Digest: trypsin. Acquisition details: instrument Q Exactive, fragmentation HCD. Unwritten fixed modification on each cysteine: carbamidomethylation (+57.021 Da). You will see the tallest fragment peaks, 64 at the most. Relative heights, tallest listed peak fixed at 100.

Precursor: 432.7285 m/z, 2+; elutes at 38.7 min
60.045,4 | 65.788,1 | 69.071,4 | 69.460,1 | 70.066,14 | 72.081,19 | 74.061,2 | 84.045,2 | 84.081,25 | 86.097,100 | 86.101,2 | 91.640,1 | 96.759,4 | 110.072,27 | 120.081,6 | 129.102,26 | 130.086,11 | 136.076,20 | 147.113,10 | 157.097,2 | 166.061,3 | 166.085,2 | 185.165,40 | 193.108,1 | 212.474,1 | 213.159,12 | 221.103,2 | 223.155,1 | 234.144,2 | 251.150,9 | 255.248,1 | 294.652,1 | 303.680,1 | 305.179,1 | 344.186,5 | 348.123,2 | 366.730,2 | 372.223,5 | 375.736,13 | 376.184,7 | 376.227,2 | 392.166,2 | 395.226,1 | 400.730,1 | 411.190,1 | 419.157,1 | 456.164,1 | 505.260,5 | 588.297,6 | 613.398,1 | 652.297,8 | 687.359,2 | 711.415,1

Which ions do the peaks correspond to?
147.113 is y(1) +K, 234.144 is y(2) +S, 305.179 is y(3) +A, 505.260 is y(5) +EA, 652.297 is y(6) +M[+15.9949], 376.184 is y(7)²⁺ +V, 213.159 is b(2) +IV, 129.102 is y(1)-H2O, 130.086 is y(1)-NH3, 588.297 is y(6)-CH4SO, 344.186 is y(7)-CH4SO²⁺, 185.165 is a(2), 400.730 is prec-CH4SO²⁺, 348.123 is M[+15.9949]EA internal, 419.157 is M[+15.9949]EAA internal, 60.045 is immonium S, 72.081 is immonium V, 84.045 is immonium E-H2O, 84.081 is immonium K-NH3, 86.097 is immonium L/I

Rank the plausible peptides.
IVM[+15.9949]EAASK 99%

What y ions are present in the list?
y1, y2, y3, y5, y6 and y7.

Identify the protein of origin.
Aldehyde dehydrogenase (TRIADDRAFT_59449, B3S5R6, Trichoplax adhaerens), residues 227 to 234.

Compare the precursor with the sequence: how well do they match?
The deviation from the calculated m/z of 432.7284 is +0.2 ppm.

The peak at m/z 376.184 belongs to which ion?
The signal at m/z 376.184 corresponds to y(7)²⁺, namely the last 7 residues (VMEAASK), charge 2+.